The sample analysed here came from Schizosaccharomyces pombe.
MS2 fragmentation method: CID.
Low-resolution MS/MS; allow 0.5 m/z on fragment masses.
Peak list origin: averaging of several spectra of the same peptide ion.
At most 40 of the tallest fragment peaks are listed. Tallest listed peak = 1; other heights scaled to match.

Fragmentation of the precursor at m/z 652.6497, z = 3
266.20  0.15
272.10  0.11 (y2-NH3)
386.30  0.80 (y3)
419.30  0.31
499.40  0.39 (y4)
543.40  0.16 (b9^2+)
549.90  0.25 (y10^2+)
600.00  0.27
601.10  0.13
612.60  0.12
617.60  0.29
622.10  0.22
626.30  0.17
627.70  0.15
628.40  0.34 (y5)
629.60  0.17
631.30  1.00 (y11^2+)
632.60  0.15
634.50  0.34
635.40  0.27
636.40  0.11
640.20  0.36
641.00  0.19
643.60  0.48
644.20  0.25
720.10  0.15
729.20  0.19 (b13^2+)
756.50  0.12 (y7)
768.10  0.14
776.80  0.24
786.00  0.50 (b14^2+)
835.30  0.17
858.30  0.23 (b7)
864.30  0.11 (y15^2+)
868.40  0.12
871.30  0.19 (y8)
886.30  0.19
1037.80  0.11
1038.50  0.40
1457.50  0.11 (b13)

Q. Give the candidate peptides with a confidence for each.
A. IDTYTTYNIDGAELPNR, probability 99%

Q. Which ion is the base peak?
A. The m/z 631.30 peak is y11^2+, meaning the last 11 residues (YNIDGAELPNR), charge 2+.

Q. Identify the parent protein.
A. Dolichyl-diphosphooligosaccharide--protein glycosyltransferase subunit 1 (ost1, Q10176), residues 163 to 179.

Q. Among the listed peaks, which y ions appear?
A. y3, y4, y5, y7, y8, y10, y11 and y15.